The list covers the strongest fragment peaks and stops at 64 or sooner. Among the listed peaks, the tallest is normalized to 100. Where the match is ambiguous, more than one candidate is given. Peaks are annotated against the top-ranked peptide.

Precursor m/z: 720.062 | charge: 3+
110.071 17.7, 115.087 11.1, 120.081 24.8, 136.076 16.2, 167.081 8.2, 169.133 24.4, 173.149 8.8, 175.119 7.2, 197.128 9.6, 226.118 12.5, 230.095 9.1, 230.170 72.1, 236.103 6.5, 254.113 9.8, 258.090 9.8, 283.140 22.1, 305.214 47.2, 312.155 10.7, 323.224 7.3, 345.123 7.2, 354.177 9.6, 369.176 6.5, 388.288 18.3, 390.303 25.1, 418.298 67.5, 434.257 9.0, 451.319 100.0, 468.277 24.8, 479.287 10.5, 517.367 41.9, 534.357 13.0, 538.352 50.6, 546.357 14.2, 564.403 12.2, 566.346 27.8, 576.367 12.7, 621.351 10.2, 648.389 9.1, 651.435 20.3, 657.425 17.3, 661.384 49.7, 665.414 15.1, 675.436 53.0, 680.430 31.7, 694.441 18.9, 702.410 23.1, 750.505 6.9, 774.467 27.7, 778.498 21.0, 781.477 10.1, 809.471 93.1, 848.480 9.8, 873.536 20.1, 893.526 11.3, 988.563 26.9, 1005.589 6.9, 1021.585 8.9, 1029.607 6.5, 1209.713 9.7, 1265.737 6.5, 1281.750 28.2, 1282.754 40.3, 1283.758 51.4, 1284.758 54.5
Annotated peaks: 451.319 = y1; 809.471 = b4; 418.298 = b1; 538.352 = y2; 305.214 = cleaved tag; 517.367 = b2; 680.430 = b3; 988.563 = y7-NH3; 390.303 = a1; 694.441 = y4; 136.076 = immonium Y; 312.155 = internal PVD; 781.477 = a4; 345.123 = internal PC(+57.02)S; 1005.589 = y7; 369.176 = internal PVDG
Hits:
* (+304.21)-LVYEPC(+57.02)SPVDGVSK(+304.21)	99%
Modified residues: a TMTpro tag on the N-terminus, carbamidomethylation on C6 and a TMTpro tag on K14
Molecular formula: C84[13C]14H158N18[15N]4O29S
Calculated mass: 2157.1637 Da
Matched intensity: 38%
Backbone bonds with an ion: 8 of 13
Source protein: Protein sidekick-2 (SDK2, Q58EX2)
Protein positions: 1759-1772
Taxon: Homo sapiens
Order taken from the database: P5-S7, P8-D10, G11-V12

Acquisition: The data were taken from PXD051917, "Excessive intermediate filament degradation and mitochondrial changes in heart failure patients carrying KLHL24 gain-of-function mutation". Organism(s): Homo sapiens. Digestion: trypsin. Setup: Orbitrap Exploris 480, HCD.